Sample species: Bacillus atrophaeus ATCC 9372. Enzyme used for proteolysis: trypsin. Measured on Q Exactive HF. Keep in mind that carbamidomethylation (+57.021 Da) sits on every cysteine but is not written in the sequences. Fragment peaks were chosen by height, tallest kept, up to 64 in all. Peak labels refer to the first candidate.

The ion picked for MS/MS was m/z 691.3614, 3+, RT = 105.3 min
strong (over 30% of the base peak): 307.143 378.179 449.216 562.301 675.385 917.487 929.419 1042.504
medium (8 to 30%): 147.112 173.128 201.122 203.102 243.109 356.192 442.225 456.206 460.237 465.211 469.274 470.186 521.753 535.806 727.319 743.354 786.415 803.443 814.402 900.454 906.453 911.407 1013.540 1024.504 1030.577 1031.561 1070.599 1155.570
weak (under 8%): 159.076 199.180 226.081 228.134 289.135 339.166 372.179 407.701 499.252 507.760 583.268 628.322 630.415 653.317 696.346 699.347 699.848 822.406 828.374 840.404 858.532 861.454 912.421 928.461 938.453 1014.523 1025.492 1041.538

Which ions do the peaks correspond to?
- 147.112: y1
- 307.143: y2
- 378.179: y3
- 449.216: y4
- 562.301: y5
- 675.385: y6
- 803.443: y7
- 917.487: y8
- 1030.577: y9
- 203.102: b2
- 460.237: b4
- 628.322: b6
- 743.354: b7
- 372.179: b7^2
- 814.402: b8
- 407.701: b8^2
- 929.419: b9
- 465.211: b9^2
- 1042.504: b10
- 521.753: b10^2
- 699.347: b13^2
- 786.415: y7-NH3
- 900.454: y8-NH3
- 1013.540: y9-NH3
- 442.225: b4-H2O
- 911.407: b9-H2O
- 456.206: b9-H2O^2
- 1024.504: b10-H2O
- 228.134: int. IN
- 243.109: int. NQ
- 356.192: int. INQ
- 469.274: int. IINQ
- 470.186: int. PADAD
- 583.268: int. PADADI
- 699.848: b13^2+i

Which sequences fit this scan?
- TTKEPADADIINQIIAACK | 0.99